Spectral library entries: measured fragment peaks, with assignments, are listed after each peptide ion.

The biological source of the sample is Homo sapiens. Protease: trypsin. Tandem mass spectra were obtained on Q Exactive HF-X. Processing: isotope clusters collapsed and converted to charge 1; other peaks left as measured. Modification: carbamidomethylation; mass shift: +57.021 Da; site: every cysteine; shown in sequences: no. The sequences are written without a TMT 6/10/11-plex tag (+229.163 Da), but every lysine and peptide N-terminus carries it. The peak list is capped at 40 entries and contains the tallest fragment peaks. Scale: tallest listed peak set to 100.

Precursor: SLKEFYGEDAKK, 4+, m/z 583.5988
110.07;5
136.08;5 "imm(Y)"
158.13;2
175.16;2
230.17;16 "whole tag"
248.18;7
317.20;2 "b1"
344.21;2
376.28;10 "y1"
447.31;3
505.32;3
507.28;5
607.34;2
620.36;5
647.45;5
717.36;3
804.57;14 "y3"
816.43;2
916.59;5 "b4"
1035.66;2 "a5"
1063.65;4 "b5"
1105.66;4 "y6"
1198.72;2 "a6"
1226.72;2 "b6"
1268.73;4 "y7"
1370.68;3
1412.79;2 "b8"
1415.80;2 "y8"
1527.81;10 "b9"
1627.85;5
1860.00;2
1945.09;5
1974.11;4
2000.11;5
2017.13;35
2102.21;7
2157.23;9
2174.25;100
2313.36;3
2331.37;82 "p"
Reliability: 99%

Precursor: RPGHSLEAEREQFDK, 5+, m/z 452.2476
102.05;16 "imm(E)"
110.07;34 "imm(H)"
120.08;77 "imm(F)"
157.13;16
217.14;14
230.17;49 "whole tag"
248.18;46
360.21;12
360.73;8
367.72;21
376.28;100 "y1"
415.25;11
489.79;10
491.30;60 "y2"
497.61;8
649.41;28 "a4"
677.41;52 "b4"
736.44;30 "a5"
746.43;48 "b5-18"
764.44;95 "b5"
831.52;10
849.53;78 "a6"
877.52;40 "b6"
969.56;9
1006.56;29 "b7"
1067.62;10
1180.62;13 "y7"
1251.66;52 "y8"
1362.68;28 "y9-18"
1362.75;18 "b10"
1380.70;46 "y9"
1463.79;39 "a11"
1491.79;32 "b11"
1508.82;30
1591.85;91 "a12"
1601.83;15 "b12-18"
1619.85;75 "b12"
1704.89;11
1721.89;17
1738.92;25
Reliability: 99%

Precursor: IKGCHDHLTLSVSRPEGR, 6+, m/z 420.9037
110.07;36 "imm(H)"
159.11;15
175.12;5 "y1"
187.14;3
214.44;3
225.10;5 "internal-HD-28"
227.11;5
230.17;15 "whole tag"
232.14;12 "y2"
248.18;15
253.09;4 "internal-HD"
298.17;5
306.19;4
376.28;6
435.23;3 "y8-18^2"
458.24;14 "y4"
500.78;7 "y9^2"
551.30;3 "y10^2"
595.34;5
641.34;3
684.34;11 "y6-17"
701.37;25 "y6"
800.44;22 "y7"
887.47;60 "y8"
889.57;6 "a4"
917.57;9 "b4"
1012.52;7
1026.63;16 "a5"
1054.62;9 "b5"
1071.65;6
1097.66;2
1098.67;6
1149.59;4
1169.65;100 "b6"
1278.71;69 "a7"
1288.70;8 "b7-18"
1306.71;49 "b7"
1391.80;5
1501.83;23
1680.99;5
Reliability: 99%